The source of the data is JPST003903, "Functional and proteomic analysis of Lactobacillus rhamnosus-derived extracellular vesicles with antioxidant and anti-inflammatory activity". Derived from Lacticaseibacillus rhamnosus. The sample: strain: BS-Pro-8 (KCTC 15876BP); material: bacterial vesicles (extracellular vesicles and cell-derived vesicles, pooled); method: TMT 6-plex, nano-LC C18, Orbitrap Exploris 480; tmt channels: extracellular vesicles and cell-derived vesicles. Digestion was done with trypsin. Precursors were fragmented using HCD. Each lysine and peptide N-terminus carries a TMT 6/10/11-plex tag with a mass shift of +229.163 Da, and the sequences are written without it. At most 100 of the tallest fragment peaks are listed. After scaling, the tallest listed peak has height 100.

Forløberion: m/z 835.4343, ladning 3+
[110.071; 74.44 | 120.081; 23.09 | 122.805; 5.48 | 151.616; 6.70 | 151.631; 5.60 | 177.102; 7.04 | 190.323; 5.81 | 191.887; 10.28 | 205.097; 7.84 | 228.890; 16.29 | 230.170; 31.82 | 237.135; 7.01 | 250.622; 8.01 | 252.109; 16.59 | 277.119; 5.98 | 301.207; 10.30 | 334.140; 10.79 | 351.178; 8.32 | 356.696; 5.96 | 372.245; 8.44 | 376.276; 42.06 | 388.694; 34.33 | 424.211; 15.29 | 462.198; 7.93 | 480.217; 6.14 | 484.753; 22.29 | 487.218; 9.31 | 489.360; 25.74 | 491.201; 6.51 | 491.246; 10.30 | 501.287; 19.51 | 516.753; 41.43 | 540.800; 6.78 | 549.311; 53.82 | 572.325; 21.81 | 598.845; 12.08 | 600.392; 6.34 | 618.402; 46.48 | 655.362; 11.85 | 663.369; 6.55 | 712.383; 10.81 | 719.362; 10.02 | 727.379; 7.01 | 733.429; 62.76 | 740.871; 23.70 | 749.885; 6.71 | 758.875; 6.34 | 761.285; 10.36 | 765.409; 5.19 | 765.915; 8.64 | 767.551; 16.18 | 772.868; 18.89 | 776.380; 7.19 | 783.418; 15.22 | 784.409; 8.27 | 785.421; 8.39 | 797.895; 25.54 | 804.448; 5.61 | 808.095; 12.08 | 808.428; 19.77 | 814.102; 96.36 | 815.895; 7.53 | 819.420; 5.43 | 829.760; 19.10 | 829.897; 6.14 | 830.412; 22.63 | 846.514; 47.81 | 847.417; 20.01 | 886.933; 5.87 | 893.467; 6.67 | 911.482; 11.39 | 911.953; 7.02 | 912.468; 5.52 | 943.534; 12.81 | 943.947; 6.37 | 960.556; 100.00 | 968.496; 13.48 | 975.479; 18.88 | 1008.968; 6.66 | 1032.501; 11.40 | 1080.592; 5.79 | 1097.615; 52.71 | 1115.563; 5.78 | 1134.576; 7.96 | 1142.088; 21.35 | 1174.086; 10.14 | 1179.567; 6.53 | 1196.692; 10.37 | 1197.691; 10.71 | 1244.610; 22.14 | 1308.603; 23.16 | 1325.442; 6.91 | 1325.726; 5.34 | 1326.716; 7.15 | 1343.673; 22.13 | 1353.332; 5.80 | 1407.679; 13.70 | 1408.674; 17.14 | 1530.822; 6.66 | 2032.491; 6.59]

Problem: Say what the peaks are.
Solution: y(1)+ +K = 376.276 | y(2)+ +L = 489.360 | y(3)+ +E = 618.402 | y(4)+ +D = 733.429 | y(5)+ +L = 846.514 | y(6)+ +N = 960.556 | y(7)+ +H = 1097.615 | y(7)++ = 549.311 | y(8)+ +V = 1196.692 | y(8)++ = 598.845 | y(9)+ +E = 1325.726 | y(9)++ = 663.369 | y(11)++ +GF = 765.409 | y(14)++ +GAQ = 893.467 | b(1)+ +A = 301.207 | b(2)+ +A = 372.245 | b(3)+ +E = 501.287 | b(4)+ +A = 572.325 | b(5)+ +M(ox) = 719.362 | b(6)+ +G = 776.380 | b(7)+ +A = 847.417 | b(8)+ +Q = 975.479 | b(9)+ +G = 1032.501 | b(10)+ +F = 1179.567 | b(11)+ +E = 1308.603 | b(12)+ +V = 1407.679 | b(13)++ +H = 772.868 | b(14)++ +N = 829.897 | b(16)++ +LD = 943.947 | y(3)-H2O+ = 600.392 | y(6)-NH3+ = 943.534 | y(7)-NH3+ = 1080.592 | y(7)-NH3++ = 540.800 | b(5)-CH4SO+ = 655.362 | b(6)-CH4SO+ = 712.383 | b(7)-CH4SO+ = 783.418 | b(8)-CH4SO+ = 911.482 | b(9)-CH4SO+ = 968.496 | b(10)-CH4SO+ = 1115.563 | b(11)-CH4SO+ = 1244.610 | b(12)-CH4SO+ = 1343.673 | a(7)+ = 819.420 | precursor-CH4SO+++ = 814.102 | precursor-NH3+++ = 829.760 | GF-CO internal = 177.102 | GF internal = 205.097 | VH internal = 237.135 | HN internal = 252.109 | FE internal = 277.119 | GFE internal = 334.140 | VHN internal = 351.178 | QGFE internal = 462.198 | EVHN internal = 480.217 | immonium H = 110.071 | immonium F = 120.081 | tag ion = 230.170 | y(11)++ isotope = 765.915 | y(8)+ isotope = 1197.691 | b(12)+ isotope = 1408.674

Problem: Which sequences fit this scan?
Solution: AAEAM(ox)GAQGFEVHNLDELK
Confidence in the match: 0.99
Could also be: none

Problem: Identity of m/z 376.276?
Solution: m/z 376.276 is labelled y(1)+, which refers to the last residue (K), charge 1+.

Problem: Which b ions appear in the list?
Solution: b1, b2, b3, b4, b5, b6, b7, b8, b9, b10, b11, b12, b13, b14 and b16.

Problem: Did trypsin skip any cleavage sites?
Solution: No missed cleavages.

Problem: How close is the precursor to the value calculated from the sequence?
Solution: Using the theoretical m/z of 835.4334, one obtains an error of +1.1 ppm.